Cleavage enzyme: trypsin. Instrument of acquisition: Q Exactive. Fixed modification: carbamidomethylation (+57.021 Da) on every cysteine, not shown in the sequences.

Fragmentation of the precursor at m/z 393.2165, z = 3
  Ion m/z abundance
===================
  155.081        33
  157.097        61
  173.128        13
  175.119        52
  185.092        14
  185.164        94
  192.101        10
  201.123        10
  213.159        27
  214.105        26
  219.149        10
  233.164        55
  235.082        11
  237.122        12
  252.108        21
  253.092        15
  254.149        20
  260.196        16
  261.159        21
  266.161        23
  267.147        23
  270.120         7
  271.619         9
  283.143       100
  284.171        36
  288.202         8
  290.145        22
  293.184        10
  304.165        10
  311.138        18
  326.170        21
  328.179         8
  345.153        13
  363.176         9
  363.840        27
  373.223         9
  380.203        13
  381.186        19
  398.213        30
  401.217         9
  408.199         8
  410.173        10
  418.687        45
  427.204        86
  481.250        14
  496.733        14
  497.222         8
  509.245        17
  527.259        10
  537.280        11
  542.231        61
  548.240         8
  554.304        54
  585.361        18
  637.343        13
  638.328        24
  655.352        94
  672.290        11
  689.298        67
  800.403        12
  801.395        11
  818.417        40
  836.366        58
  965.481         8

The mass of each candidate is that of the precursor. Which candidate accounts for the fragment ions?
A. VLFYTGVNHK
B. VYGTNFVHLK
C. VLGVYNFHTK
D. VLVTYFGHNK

A
Matches among the b and y ions: 8 for A, 1 for B, 2 for C and 4 for D.

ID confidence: 0.99
Marked peaks: 185.164 [a2] | 213.159 [b2] | 266.161 [y2-H2O] | 267.147 [y2-NH3] | 284.171 [y2] | 328.179 [y6^2] | 380.203 [y3-H2O] | 381.186 [y3-NH3] | 398.213 [y3] | 408.199 [GVNH internal] | 537.280 [y5-NH3] | 554.304 [y5] | 637.343 [y6-H2O] | 638.328 [y6-NH3] | 655.352 [y6] | 800.403 [y7-H2O] | 818.417 [y7] | 965.481 [y8]
Likely interfering peptide: SPGVFFDHDR [z=3] - 175.119 [y1] | 185.092 [b2] | 290.145 [y2] | 427.204 [y3] | 542.231 [y4] | 689.298 [y5] | 836.366 [y6]